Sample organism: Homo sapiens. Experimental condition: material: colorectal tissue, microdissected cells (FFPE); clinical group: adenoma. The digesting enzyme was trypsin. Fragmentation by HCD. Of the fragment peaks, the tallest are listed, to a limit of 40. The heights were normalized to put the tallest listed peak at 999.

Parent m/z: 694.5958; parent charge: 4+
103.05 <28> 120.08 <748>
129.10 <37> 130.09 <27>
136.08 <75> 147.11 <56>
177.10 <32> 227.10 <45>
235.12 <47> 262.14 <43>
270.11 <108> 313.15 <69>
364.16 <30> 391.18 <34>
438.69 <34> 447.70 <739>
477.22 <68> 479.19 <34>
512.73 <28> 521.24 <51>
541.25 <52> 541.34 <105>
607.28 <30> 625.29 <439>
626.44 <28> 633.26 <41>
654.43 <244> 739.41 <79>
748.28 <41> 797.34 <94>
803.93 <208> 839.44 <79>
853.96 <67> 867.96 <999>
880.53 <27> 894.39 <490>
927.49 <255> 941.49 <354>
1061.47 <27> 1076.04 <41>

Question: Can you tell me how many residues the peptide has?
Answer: 26 residues.

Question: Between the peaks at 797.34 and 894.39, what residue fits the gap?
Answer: Gap of 97.05 observed, consistent with residue mass 97.05 for proline (P).

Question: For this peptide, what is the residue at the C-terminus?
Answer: Lysine (K)

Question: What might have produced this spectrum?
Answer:
1. VRATLLPEAGRSPEEAGFPGDPHEDK | near certain

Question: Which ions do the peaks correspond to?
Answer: {"y1+": 147.11, "y2+": 262.14, "y3+": 391.18, "y5+": 625.29, "y5++": 313.15, "y7+": 797.34, "y8+": 894.39, "y8++": 447.70, "y9++": 521.24, "y20++": 1061.47, "b5+": 541.34, "b6+": 654.43, "b8+": 880.53, "b14++": 739.41, "b15++": 803.93, "b16++": 839.44, "b17++": 867.96, "b18++": 941.49, "b21++": 1076.04, "y1-H2O+": 129.10, "y1-NH3+": 130.09, "y5-H2O+": 607.28, "y8-H2O++": 438.69, "b2-NH3++": 120.08, "int PE": 227.10, "int PH": 235.12, "int PGD": 270.11, "int PHE": 364.16, "int DPHE": 479.19, "int PGDPHE": 633.26}

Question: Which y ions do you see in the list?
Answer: y1, y2, y3, y5, y7, y8, y9 and y20.

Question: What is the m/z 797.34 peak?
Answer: m/z 797.34 is y7+: the last 7 residues (GDPHEDK), charge 1+.

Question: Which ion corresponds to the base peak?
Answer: m/z 867.96 is labelled b17++, which refers to the first 17 residues (VRATLLPEAGRSPEEAG), charge 2+.

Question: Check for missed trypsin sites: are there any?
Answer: Total missed: 2 (after R2 and R11).